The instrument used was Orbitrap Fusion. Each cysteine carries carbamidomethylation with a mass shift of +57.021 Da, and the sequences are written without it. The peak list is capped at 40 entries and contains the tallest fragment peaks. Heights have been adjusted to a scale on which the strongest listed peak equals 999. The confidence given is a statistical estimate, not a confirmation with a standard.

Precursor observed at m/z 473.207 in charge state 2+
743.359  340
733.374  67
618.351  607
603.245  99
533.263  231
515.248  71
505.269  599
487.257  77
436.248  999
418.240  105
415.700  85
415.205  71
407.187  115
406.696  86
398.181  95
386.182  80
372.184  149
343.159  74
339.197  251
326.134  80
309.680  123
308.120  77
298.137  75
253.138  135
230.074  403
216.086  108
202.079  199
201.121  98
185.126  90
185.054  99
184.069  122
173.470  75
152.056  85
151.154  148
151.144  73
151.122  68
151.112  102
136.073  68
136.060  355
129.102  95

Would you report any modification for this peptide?
Yes. What should be reported: phosphorylation on S4 and a heavy SILAC label on R8.

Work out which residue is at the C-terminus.
Arginine [R].

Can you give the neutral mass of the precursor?
944.399 Da = 2 × (m/z − 1.00728).

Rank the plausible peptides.
NDIS[Phospho]PPGR[Label:13C(6)15N(4)]
Posterior probability: 99%

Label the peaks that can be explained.
- y4, 436.248
- y6-H3PO4, 618.351
- y5-H3PO4, 505.269
- b2, 230.074
- y3, 339.197
- a2, 202.079
- y5-H3PO4^2+, 253.138
- y6-H3PO4^2+, 309.680
- y4-H2O, 418.240
- y5, 603.245
- y1, 185.126
- b3-NH3, 326.134
- b3, 343.159
- y7-H3PO4, 733.374

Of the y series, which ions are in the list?
y1, y3, y4 and y5.

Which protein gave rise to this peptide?
DNA excision repair protein ERCC-6-like (ERCC6L, Q2NKX8), residues 1066 to 1073.